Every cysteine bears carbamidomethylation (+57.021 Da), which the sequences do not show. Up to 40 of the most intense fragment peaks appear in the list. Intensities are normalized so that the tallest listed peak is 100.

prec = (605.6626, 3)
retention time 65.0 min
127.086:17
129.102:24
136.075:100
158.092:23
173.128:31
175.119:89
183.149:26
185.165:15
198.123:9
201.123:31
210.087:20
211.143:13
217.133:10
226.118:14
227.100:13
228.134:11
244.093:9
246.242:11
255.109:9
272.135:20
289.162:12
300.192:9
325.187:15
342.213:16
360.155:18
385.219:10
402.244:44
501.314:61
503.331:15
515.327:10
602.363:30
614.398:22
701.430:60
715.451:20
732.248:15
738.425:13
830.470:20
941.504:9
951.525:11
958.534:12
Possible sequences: {"K[Carbamyl]AVPFDGVQDLSVQIR": 0.25, "[Carbamyl]-KAVPFDGVQDLSVQIR": 0.15, "other": 0.60}
The fragments leave the site open.
Ion assignments (best match):
- 158.09: y_1-NH3
- 175.12: y_1
- 226.12: b_2-NH3
- 300.19: int. LSV
- 325.19: b_3-NH3
- 342.21: b_3
- 360.16: int. PFD
- 515.33: y_4
- 602.36: y_5
- 715.45: y_6
- 830.47: y_7
- 941.50: y_8-NH3
- 958.53: y_8

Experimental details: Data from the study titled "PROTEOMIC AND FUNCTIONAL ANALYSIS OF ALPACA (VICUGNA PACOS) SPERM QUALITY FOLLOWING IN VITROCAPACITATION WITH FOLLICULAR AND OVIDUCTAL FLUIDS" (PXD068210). Species: Vicugna pacos. Sample conditions: material: follicular fluid; time: preovulatory (7-9 mm follicles). The protease here was trypsin. The spectra come from Q Exactive, and fragmentation was by HCD.